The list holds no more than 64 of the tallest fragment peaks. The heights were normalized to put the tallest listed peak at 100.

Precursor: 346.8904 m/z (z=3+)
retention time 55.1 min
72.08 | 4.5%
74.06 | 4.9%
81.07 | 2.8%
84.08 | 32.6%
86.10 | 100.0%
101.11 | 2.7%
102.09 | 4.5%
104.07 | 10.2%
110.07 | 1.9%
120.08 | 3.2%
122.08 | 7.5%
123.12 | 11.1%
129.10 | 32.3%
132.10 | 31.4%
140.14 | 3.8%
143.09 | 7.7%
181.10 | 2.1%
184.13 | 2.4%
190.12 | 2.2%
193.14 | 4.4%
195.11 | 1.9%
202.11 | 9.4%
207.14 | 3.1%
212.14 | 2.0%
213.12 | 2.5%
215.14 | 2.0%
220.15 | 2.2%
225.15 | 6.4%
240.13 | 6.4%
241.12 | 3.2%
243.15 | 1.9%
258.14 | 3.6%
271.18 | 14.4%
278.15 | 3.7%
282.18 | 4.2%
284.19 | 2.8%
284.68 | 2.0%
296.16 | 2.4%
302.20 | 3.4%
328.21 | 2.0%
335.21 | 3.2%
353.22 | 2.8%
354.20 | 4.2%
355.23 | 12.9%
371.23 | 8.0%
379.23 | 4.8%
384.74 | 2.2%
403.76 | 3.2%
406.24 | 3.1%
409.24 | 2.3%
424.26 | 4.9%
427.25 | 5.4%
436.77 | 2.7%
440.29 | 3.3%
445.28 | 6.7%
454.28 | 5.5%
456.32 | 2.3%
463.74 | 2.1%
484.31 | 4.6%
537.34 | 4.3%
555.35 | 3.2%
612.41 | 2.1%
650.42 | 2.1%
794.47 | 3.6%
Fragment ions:
132.10 y1 +I
427.25 y4 +PPT
555.35 y5 +K
258.14 b2 +KE
371.23 b3 +L
484.31 b4 +I
612.41 b5 +K
355.23 b6++ +P
403.76 b7++ +P
454.28 b8++ +T
215.14 y2-H2O
409.24 y4-H2O
537.34 y5-H2O
650.42 y6-H2O
240.13 b2-H2O
241.12 b2-NH3
353.22 b3-H2O
354.20 b3-NH3
445.28 b8-H2O++
101.11 a1
456.32 a4
195.11 int PP
278.15 int PPT-H2O
296.16 int PPT
424.26 int KPPT
74.06 Imm-T
84.08 Imm-K-NH3
86.10 Imm-L/I
Leading candidate: KELIKPPTI [very high]
Modified residues: none; Formula: C49H87N11O13; Share of listed intensity explained: 60%; Backbone bonds with an ion: 7 of 8; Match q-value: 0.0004; Measured neutral mass: 1037.649 Da

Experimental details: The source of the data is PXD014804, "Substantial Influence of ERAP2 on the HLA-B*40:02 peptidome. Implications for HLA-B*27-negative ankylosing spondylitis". Sample species: Homo sapiens. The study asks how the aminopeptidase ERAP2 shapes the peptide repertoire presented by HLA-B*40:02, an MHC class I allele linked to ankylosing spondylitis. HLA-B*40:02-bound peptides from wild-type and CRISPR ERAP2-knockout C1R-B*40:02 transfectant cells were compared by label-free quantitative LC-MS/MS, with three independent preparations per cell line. Experimental condition: strain: HMy2.C1R transfected with HLA-B*40:02; material: B lymphoblastoid cells; extract: HLA class I-bound peptides (W6/32 immunoaffinity, acid elution). The experiment did not involve protease digestion of the sample. Data were collected with HCD fragmentation on Q Exactive.